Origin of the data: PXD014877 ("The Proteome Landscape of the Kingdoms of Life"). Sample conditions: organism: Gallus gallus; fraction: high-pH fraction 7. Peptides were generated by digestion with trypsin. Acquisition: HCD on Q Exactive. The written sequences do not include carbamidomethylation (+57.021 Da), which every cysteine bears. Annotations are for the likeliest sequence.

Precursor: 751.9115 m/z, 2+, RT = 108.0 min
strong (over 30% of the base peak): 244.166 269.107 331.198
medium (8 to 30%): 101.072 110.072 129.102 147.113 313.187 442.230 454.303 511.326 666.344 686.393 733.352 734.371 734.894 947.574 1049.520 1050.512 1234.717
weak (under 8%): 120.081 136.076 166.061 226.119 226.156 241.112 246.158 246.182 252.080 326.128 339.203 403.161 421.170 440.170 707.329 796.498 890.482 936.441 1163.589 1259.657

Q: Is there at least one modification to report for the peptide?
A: No, there is none to report.

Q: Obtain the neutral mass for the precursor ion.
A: In daltons, 1501.808, from (m/z − 1.00728) × 2.

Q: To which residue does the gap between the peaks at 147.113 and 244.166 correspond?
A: The gap equals 97.053 and corresponds to proline (P), which has a residue mass of 97.053.

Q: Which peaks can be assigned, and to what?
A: 147.113 is y1 +K; 244.166 is y2 +P; 454.303 is y4 +PL; 796.498 is y8; 1234.717 is y14; 686.393 is y15 2+ +H; 269.107 is b2 +MH; 326.128 is b3 +G; 440.170 is b5 +GG; 707.329 is b8 +PAV; 936.441 is b11 +TAG; 1049.520 is b12 +I; 1259.657 is b14 +PL; 129.102 is y1-H2O; 226.156 is y2-H2O; 241.112 is a2; 226.119 is GPA internal; 339.203 is AGIP internal; 110.072 is Imm-H

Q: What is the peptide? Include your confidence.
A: {"MHGGGPAVTAGIPLPK": 0.99}